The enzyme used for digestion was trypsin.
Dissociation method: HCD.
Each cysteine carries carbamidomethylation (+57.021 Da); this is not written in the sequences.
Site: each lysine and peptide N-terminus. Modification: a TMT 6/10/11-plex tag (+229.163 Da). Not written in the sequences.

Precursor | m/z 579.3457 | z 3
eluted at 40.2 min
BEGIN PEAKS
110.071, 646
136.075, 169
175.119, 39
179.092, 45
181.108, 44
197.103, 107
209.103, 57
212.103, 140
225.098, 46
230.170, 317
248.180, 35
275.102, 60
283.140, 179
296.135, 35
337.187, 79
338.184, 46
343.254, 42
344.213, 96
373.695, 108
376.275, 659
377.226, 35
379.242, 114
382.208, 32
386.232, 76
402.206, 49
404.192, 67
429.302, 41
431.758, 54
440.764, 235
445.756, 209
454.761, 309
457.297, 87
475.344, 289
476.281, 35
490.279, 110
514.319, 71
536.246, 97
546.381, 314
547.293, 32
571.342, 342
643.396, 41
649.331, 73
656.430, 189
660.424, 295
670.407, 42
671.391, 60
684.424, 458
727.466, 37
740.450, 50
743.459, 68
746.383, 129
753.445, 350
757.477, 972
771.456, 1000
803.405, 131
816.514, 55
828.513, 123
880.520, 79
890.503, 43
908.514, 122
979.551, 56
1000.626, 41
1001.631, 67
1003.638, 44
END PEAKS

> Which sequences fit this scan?
NLGGISHAPNAVK
Est. probability: 0.99
Other contenders: -

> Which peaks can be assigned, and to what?
Imm-H at 110.071; int. HA-CO at 181.108; int. SH-CO at 197.103; int. HA at 209.103; int. PN at 212.103; int. SH at 225.098; intact tag at 230.170; int. APN at 283.140; int. SHA at 296.135; int. ISH at 338.184; b1 at 344.213; y1 at 376.275; y5++ at 379.242; int. PNAV at 382.208; a2 at 429.302; b7-H2O++ at 445.756; b7++ at 454.761; b2 at 457.297; y2 at 475.344; b8++ at 490.279; b3 at 514.319; y3 at 546.381; b4 at 571.342; y4-NH3 at 643.396; a5 at 656.430; y4 at 660.424; b5 at 684.424; y5-NH3 at 740.450; a6 at 743.459; b6-H2O at 753.445; y5 at 757.477; b6 at 771.456; y6 at 828.513; a7 at 880.520; b7-H2O at 890.503; b7 at 908.514; b8 at 979.551

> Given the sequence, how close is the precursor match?
Error in ppm: +0.4 (calculated m/z 579.3455).